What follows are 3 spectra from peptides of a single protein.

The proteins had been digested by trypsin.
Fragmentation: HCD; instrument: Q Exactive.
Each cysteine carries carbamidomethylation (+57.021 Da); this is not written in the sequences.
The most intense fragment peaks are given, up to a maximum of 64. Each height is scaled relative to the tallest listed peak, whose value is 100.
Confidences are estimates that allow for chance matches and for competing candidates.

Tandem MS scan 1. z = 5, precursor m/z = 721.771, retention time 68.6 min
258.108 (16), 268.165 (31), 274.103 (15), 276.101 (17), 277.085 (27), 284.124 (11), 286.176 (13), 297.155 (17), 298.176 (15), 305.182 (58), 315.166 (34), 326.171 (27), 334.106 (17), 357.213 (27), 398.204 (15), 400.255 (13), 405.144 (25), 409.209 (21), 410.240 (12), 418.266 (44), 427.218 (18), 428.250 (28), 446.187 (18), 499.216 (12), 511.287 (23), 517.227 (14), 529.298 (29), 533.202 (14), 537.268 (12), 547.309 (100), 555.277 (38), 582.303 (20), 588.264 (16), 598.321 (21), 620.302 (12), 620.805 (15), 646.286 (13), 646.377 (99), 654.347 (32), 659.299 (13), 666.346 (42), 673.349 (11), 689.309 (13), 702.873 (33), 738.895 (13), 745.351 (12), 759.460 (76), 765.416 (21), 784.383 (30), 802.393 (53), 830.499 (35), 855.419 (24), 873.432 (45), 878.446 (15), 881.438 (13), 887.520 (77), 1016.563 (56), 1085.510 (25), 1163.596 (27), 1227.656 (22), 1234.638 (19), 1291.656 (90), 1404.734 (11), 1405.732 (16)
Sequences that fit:
1. ITAAATSGEAPDITQVGSTWTAAIGAM(ox)EGALVELTGK | very strong
Explained peaks: 258.108 is internal GEA, 268.165 is b3-H2O, 274.103 is internal SGE, 276.101 is internal GAM(ox), 277.085 is internal M(ox)E, 284.124 is internal APD, 286.176 is b3, 305.182 is y3, 315.166 is internal TAAA, 326.171 is internal PDI, 334.106 is internal M(ox)EG, 357.213 is b4, 400.255 is y4-H2O, 405.144 is internal GAM(ox)E, 410.240 is b5-H2O, 418.266 is y4, 427.218 is internal PDIT, 428.250 is b5, 511.287 is b6-H2O, 529.298 is b6, 547.309 is y5, 555.277 is internal PDITQ, 582.303 is y11++, 598.321 is b7-H2O, 646.377 is y6, 654.347 is internal PDITQV, 673.349 is b8, 702.873 is y14++, 759.460 is y7, 784.383 is b9-H2O, 802.393 is b9, 830.499 is y8, 855.419 is b10-H2O, 873.432 is b10, 887.520 is y9, 1016.563 is y10, 1085.510 is b12, 1163.596 is y11, 1227.656 is y13-CH4SO, 1234.638 is y12, 1291.656 is y13, 1404.734 is y14, 1405.732 is y14 13C

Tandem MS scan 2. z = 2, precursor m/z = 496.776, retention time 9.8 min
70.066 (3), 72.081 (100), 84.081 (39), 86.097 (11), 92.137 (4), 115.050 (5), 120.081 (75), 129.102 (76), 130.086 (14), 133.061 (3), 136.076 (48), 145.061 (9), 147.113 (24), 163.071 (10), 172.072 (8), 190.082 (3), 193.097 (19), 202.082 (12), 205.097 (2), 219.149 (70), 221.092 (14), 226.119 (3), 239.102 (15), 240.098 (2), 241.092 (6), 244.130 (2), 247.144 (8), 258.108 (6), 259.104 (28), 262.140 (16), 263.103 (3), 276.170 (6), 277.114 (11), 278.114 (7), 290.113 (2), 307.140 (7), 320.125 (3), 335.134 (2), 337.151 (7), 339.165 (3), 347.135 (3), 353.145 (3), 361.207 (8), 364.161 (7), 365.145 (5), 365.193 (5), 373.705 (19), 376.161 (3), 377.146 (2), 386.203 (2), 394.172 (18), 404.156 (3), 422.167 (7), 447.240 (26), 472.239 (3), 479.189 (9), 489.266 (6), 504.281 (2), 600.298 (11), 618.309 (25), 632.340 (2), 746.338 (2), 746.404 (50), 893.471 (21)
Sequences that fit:
1. VFKEQVDK | very strong
Explained peaks: 72.081 is imm V, 84.081 is imm K-NH3, 120.081 is imm F, 129.102 is y1-H2O, 130.086 is y1-NH3, 147.113 is y1, 219.149 is a2, 240.098 is internal EQ-H2O, 244.130 is y2-H2O, 247.144 is b2, 258.108 is internal EQ, 262.140 is y2, 276.170 is internal FK, 361.207 is y3, 365.193 is y6-NH3++, 373.705 is y6++, 386.203 is internal KEQ, 447.240 is y7++, 472.239 is y4-NH3, 489.266 is y4, 504.281 is b4, 600.298 is y5-H2O, 618.309 is y5, 632.340 is b5, 746.404 is y6, 893.471 is y7

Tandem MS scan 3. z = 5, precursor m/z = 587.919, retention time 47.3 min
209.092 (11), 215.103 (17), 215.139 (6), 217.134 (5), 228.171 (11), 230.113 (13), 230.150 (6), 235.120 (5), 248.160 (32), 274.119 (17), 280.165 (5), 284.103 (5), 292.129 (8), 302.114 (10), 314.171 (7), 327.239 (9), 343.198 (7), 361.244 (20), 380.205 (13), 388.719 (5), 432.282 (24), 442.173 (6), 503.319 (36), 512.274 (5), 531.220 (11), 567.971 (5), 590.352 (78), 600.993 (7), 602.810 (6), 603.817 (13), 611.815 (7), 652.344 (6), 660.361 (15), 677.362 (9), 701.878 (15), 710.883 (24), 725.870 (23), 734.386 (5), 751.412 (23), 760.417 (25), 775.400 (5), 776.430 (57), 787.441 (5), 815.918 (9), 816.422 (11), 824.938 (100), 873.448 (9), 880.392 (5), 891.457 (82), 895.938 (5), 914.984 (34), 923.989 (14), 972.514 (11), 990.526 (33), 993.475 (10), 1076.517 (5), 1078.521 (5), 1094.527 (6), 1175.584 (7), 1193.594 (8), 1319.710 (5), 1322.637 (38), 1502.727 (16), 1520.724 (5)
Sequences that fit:
1. VVKPFTDANPHITVEPTVVDWSAALTK | very strong
Explained peaks: 215.103 is internal VD, 215.139 is internal IT, 228.171 is internal VK, 230.113 is internal SAA, 230.150 is y2-H2O, 235.120 is internal PH, 248.160 is y2, 274.119 is internal WS, 302.114 is internal DW, 314.171 is internal VVD, 327.239 is b3, 343.198 is internal SAAL, 361.244 is y3, 380.205 is y7-NH3++, 388.719 is y7++, 432.282 is y4, 503.319 is y5, 512.274 is internal PTVVD, 590.352 is y6, 603.817 is b11++, 660.361 is b12++, 677.362 is internal PHITVE, 701.878 is b13-H2O++, 710.883 is b13++, 751.412 is b14-H2O++, 760.417 is b14++, 776.430 is y7, 787.441 is b7, 816.422 is b15-NH3++, 824.938 is b15++, 891.457 is y8, 914.984 is b17-H2O++, 923.989 is b17++, 972.514 is b9, 990.526 is y9, 1319.710 is b12

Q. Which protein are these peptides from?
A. Extracellular solute-binding protein family 1 (Cthe_1020, A3DE73, Acetivibrio thermocellus).

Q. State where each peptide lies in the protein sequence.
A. VVKPFTDANPHITVEPTVVDWSAALTK (70-96), ITAAATSGEAPDITQVGSTWTAAIGAMEGALVELTGK (97-133), VFKEQVDK (391-398).

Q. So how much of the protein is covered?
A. 72 of its 459 residues (16%).